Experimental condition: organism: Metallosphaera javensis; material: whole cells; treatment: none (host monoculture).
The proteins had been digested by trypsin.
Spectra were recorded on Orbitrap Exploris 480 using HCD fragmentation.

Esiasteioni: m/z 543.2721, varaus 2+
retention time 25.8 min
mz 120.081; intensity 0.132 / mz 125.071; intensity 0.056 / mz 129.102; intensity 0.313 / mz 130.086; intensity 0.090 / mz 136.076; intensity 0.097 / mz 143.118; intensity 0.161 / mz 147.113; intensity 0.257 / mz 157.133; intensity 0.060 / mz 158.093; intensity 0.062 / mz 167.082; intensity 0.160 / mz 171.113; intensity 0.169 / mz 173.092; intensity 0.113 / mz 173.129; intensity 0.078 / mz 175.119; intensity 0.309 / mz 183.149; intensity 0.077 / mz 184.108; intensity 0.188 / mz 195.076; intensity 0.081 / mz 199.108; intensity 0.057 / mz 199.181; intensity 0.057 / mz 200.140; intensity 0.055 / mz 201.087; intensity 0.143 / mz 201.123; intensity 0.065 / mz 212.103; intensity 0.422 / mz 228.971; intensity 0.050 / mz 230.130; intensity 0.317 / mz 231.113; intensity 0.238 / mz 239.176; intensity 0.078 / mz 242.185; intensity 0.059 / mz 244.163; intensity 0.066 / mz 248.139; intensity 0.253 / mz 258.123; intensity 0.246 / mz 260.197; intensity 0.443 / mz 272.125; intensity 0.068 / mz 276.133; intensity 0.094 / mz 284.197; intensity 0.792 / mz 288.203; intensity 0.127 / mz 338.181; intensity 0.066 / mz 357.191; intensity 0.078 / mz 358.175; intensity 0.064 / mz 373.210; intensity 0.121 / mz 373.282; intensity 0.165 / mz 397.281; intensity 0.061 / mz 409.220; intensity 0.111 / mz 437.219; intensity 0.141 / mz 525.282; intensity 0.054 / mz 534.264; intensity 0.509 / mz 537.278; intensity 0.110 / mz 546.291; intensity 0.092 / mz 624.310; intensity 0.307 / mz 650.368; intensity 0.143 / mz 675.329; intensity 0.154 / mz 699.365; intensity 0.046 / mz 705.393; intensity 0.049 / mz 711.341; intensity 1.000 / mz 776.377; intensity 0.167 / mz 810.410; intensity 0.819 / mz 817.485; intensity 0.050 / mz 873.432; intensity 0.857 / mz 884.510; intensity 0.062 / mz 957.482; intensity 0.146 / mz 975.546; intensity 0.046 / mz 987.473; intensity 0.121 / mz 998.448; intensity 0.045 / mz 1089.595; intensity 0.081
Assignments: 120.081 is immonium F | 136.076 is immonium Y | 158.093 is y1-NH3 | 175.119 is y1 | 248.139 is a2 | 258.123 is b2-H2O | 276.133 is b2 | 338.181 is y2 | 357.191 is b3-H2O | 358.175 is b3-NH3 | 409.220 is y3 | 534.264 is p-H2O++ | 537.278 is y4 | 624.310 is y5 | 711.341 is y6 | 810.410 is y7 | 957.482 is y8
Call: QFVSSQAYR
Confidence: firm
Modifications: none; Bond coverage: 8 of 8; Observed mass: 1084.530 Da; Stretches of unproven order: none